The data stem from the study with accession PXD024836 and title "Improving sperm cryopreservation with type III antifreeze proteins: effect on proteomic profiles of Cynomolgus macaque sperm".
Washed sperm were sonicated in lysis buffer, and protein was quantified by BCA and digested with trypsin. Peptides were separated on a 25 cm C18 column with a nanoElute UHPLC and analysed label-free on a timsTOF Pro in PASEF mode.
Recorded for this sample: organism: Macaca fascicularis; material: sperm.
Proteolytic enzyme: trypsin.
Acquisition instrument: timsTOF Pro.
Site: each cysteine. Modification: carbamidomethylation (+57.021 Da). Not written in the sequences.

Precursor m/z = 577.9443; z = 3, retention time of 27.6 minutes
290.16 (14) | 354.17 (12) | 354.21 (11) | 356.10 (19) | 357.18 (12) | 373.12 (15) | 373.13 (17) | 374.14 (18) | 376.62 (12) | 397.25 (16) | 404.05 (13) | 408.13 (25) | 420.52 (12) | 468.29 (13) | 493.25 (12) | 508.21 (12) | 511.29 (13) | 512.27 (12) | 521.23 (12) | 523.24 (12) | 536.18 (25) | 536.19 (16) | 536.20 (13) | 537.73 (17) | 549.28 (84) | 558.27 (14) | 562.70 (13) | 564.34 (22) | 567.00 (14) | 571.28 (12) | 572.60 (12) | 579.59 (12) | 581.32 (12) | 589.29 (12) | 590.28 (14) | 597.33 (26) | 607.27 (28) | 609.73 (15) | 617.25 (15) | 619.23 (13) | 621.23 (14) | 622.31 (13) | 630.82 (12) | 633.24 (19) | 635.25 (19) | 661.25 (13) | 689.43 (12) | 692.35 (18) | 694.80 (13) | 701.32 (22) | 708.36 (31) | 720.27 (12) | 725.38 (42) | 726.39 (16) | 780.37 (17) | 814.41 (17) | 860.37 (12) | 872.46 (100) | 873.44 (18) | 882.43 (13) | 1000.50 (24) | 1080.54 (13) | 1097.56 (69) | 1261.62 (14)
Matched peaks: y3 397.25 | y4 468.29 | y5 597.33 | y6 725.38 | y7 872.46 | y8 1000.50 | y9 1097.56 | y9^2 549.28 | y10^2 630.82 | b5 635.25 | b7 860.37 | y5-H2O^2 290.16 | y6-NH3 708.36 | y9-NH3 1080.54 | y10-NH3^2 622.31 | b5-H2O 617.25 | a5 607.27 | QDE internal 373.13 | QDEY internal 536.19 | PQFQEA internal 701.32
Candidates, best first:
1. VQDEYPQFQEALHK (prob. 99%)
PTMs: none
Chemical formula: C78H114N20O25
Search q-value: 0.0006
Residues the ladder does not order: V1-E4, L12-K14